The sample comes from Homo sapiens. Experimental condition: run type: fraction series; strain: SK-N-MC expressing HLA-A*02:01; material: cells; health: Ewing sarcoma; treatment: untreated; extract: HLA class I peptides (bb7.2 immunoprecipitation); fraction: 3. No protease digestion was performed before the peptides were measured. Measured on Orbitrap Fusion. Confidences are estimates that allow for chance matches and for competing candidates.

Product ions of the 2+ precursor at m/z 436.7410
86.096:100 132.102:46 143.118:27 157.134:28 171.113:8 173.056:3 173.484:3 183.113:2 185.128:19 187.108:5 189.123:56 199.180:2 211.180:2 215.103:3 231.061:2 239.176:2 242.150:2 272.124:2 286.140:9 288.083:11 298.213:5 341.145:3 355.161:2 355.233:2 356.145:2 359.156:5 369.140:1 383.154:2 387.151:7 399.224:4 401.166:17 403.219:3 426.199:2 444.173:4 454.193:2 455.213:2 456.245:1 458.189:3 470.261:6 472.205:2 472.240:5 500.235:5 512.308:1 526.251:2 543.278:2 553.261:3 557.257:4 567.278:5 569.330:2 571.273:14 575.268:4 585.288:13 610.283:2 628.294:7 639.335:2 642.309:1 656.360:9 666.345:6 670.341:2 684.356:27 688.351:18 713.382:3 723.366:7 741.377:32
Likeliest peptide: ALIGDDVGL
Assignment confidence: confident
Molecular formula: C38H65N9O14
Monoisotopic mass: 871.4651 Da
Mass error: +2.7 ppm
Matched intensity: 81%
Backbone bonds with an ion: 7 of 8
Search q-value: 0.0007
Neutral mass: 871.467 Da
Ions assigned:
  86.096 imm L/I
  132.102 y(1)
  157.134 a(2)
  171.113 y(2)-H2O
  173.056 int(GD)
  185.128 b(2)
  187.108 int(DV-CO)
  189.123 y(2)
  215.103 int(DV)
  231.061 int(DD)
  272.124 int(DVG)
  286.140 int(IGD)
  288.083 int(GDD)
  298.213 b(3)
  355.233 b(4)
  387.151 int(GDDV)
  399.224 int(LIGD)
  401.166 int(IGDD)
  403.219 y(4)
  470.261 b(5)
  500.235 y(5)-H2O
  557.257 y(6)-H2O
  567.278 b(6)-H2O
  575.268 y(6)
  585.288 b(6)
  656.360 a(7)
  666.345 b(7)-H2O
  670.341 y(7)-H2O
  684.356 b(7)
  688.351 y(7)
  713.382 a(8)
  723.366 b(8)-H2O
  741.377 b(8)